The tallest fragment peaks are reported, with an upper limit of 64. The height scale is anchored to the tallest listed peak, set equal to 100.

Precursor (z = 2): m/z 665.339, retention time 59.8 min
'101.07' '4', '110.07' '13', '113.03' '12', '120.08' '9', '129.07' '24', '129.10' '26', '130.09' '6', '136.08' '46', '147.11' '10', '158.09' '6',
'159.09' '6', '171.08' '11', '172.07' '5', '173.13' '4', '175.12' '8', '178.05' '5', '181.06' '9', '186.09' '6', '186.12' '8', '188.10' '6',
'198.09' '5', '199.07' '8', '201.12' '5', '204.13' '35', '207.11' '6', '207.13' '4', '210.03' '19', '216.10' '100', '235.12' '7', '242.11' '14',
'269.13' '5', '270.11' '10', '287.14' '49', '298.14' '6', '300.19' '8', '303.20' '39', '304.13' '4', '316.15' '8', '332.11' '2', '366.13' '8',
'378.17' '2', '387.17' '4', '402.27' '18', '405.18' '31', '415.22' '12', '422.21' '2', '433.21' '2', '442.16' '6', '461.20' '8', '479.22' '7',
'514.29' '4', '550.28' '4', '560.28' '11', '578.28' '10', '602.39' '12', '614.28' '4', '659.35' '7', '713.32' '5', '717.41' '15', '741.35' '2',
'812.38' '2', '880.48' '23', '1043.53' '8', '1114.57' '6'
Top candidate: TNAYYDSLVVGK
Confidence: very strong
Could also be: none
PTMs: none | Formula: C60H92N14O20 | Theoretical neutral mass: 1328.6612 Da | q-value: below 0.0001 | Protein match: Clathrin heavy chain (BN1205_084360, B9PTE8) | Protein positions: 926-937 | Organism: Toxoplasma gondii | Order taken from the database: T1-N2, S7-L8
Annotation: b2 216.10 | b3 287.14 | imm(Y) 136.08 | y3 303.20 | y2 204.13 | y1-18 129.10 | y8 880.48 | y4 402.27 | y7 717.41 | internal DSLV 415.22 | y6 602.39 | y1 147.11 | b3-17 270.11 | b2-17 199.07 | y9 1043.53 | y2-18 186.12 | internal SLV 300.19 | internal YDS 366.13 | internal DSL 316.15 | internal YDSL 479.22 | internal DSL-18 298.14 | internal NA 186.09 | a2 188.10 | y10 1114.57 | internal NA-28 158.09 | internal YYD 442.16 | y1-17 130.09 | b2-18 198.09 | internal SL 201.12 | b3-18 269.13 | internal SL-28 173.13

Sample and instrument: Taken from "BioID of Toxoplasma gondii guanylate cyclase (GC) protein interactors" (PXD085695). Derived from Toxoplasma gondii RH. Experimental condition: strain: RH; material: tachyzoites (purified from human foreskin fibroblasts); treatment: biotin 160 µM; time: 18 h; medium: D10 medium on human foreskin fibroblasts; extract: streptavidin pull-down of biotinylated proteins, on-bead trypsin digest. Enzyme used for proteolysis: trypsin. Spectra were acquired on Q Exactive.